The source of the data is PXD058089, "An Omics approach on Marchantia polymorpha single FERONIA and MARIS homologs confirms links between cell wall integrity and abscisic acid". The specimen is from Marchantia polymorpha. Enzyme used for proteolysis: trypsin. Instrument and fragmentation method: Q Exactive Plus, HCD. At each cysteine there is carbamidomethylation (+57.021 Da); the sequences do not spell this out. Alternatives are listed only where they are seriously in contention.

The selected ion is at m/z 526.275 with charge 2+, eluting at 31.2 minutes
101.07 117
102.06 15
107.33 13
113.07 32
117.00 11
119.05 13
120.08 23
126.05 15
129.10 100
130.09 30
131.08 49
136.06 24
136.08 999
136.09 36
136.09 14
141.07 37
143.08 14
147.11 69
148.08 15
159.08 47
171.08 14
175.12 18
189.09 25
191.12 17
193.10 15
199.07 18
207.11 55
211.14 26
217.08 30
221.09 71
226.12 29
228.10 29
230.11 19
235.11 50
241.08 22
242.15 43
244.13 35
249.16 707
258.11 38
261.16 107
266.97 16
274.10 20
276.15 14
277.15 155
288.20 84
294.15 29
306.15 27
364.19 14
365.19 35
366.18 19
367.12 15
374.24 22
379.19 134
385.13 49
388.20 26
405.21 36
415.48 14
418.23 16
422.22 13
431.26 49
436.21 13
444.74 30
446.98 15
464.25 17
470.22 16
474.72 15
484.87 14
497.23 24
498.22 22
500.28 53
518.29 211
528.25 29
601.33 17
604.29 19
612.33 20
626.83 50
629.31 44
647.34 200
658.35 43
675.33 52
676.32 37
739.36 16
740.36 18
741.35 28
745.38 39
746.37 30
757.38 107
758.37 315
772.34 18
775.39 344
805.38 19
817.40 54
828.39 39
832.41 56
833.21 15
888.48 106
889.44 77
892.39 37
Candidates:
1. YLQESGLNK - near certain, 99%
Mods: none; Elemental formula: C46H74N12O16; Calculated mass: 1050.5346 Da; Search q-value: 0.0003; Taxon: Marchantia polymorpha; Precursor neutral mass: 1050.535 Da
Explained peaks: y1+ (147.11), y2+ (261.16), y3+ (374.24), y4+ (431.26), y5+ (518.29), y6+ (647.34), y7+ (775.39), y7++ (388.20), y8+ (888.48), y8++ (444.74), b2+ (277.15), b3+ (405.21), y1-H2O+ (129.10), y1-NH3+ (130.09), y2-NH3+ (244.13), y5-H2O+ (500.28), y7-H2O+ (757.38), y7-NH3+ (758.37), y7-H2O++ (379.19), a2+ (249.16), int ES-CO (189.09), int ES-H2O (199.07), int ES (217.08), int QE-CO (230.11), int LQ (242.15), int QE (258.11), int ESG (274.10), imm. Q (101.07), imm. E (102.06), imm. Y (136.08)